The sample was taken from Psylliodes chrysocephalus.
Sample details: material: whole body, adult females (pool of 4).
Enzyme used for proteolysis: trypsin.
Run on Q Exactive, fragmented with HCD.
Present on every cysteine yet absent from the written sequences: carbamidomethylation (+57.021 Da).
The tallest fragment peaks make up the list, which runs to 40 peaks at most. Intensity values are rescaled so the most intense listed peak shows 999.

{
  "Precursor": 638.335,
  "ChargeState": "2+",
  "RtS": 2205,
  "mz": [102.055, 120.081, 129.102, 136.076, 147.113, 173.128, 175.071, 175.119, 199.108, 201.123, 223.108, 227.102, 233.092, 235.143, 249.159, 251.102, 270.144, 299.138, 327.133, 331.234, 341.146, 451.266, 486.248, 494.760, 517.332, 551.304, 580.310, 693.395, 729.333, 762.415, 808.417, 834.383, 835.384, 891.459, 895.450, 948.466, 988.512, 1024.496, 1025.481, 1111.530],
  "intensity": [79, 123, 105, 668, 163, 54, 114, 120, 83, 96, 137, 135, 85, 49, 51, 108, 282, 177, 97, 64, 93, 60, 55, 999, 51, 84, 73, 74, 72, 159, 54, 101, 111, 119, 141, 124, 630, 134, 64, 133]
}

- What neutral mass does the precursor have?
  Using (m/z − 1.00728) × 2, the mass is 1274.655 Da.

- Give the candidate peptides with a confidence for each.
  SSLPENMSVAIK [0.99]

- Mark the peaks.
  494.76 is y9++, 988.51 is y9, 270.14 is b3-H2O, 147.11 is y1, 762.42 is y7, 227.10 is PE internal, 891.46 is y8, 175.07 is b2, 129.10 is y1-H2O, 201.12 is SL internal, 341.15 is PEN internal, 551.30 is y10++, 199.11 is PE-CO internal, 102.06 is Imm-E, 331.23 is y3, 486.25 is y9-NH3++, 173.13 is SL-CO internal, 517.33 is y5
Looks chimeric with: YSESDIEYLR (2+, m/z 637.80): 175.12 is y1, 251.10 is b2, 451.27 is y3, 580.31 is y4, 693.40 is y5, 808.42 is y6, 895.45 is y7, 1024.50 is y8, 1111.53 is y9